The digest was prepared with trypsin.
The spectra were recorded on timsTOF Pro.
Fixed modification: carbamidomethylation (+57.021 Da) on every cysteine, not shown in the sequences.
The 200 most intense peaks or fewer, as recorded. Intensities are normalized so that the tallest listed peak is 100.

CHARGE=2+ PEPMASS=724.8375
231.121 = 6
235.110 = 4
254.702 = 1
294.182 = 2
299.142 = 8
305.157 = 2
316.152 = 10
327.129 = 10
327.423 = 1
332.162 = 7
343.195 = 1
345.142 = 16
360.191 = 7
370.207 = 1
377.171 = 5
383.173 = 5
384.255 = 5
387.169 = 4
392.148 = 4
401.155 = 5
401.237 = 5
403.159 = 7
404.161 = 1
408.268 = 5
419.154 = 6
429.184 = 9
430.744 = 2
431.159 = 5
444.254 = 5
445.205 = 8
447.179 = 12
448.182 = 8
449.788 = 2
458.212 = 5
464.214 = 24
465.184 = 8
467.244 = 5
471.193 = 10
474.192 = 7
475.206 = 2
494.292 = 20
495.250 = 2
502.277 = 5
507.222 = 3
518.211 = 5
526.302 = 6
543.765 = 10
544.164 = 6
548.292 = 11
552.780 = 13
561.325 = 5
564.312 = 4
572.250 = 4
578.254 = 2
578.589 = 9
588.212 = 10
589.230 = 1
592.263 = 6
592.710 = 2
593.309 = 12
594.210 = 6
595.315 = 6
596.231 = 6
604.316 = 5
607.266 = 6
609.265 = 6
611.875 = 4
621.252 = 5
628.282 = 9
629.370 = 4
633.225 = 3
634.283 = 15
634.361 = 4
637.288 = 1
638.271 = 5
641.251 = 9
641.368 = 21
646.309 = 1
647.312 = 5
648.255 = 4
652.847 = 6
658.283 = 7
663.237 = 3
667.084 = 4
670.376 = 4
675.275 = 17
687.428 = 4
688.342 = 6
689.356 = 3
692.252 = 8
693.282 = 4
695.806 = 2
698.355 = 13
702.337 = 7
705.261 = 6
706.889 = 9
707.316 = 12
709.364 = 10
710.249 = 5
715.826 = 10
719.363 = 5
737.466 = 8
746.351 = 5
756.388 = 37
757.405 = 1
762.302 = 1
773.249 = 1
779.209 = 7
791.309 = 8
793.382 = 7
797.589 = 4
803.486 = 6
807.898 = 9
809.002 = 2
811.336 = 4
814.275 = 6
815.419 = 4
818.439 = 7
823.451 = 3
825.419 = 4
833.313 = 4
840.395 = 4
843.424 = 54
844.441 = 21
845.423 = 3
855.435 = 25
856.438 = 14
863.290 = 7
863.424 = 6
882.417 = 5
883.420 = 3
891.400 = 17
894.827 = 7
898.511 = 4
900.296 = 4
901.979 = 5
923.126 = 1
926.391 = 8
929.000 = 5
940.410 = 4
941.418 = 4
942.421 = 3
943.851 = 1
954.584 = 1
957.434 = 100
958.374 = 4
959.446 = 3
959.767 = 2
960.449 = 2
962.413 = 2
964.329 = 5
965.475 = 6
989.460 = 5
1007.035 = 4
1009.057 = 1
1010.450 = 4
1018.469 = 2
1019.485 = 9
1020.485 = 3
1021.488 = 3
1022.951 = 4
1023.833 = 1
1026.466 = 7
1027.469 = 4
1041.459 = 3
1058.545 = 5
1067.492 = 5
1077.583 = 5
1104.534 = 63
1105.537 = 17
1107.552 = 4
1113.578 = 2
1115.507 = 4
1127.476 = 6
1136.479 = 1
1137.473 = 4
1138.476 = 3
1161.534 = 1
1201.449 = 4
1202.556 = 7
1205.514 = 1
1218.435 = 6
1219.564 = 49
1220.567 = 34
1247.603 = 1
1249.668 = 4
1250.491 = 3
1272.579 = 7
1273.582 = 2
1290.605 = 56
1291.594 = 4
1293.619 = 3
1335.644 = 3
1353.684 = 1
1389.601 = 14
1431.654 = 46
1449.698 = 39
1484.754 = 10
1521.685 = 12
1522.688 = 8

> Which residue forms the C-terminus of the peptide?
Lysine (K)

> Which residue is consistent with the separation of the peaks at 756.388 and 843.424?
Observed difference: 87.036. Matching residue: serine (S). Residue mass: 87.032.

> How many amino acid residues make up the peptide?
A total of 13 residues.

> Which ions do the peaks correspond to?
294.182 y2, 327.129 b4-H2O, 345.142 b4, 448.182 int. ADFN, 474.192 b5-H2O, 494.292 y4, 543.765 y9-H2O^2, 552.780 y9^2, 589.230 b6-NH3, 637.288 y11-NH3^2, 641.368 y5, 675.275 b7-H2O, 693.282 b7, 715.826 precursor-H2O^2, 756.388 y6, 825.419 y7-H2O, 843.424 y7, 1104.534 y9, 1105.537 y9 iso1, 1137.473 b11-H2O, 1138.476 b11-H2O iso1, 1202.556 y10-NH3, 1219.564 y10, 1220.567 y10 iso1, 1272.579 y11-H2O, 1273.582 y11-H2O iso1, 1290.605 y11

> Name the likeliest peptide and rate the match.
SAADFNSDFSLFK
Estimated confidence: secure

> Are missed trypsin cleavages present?
It has none.

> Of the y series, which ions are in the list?
y2, y4, y5, y6, y7, y9, y10 and y11.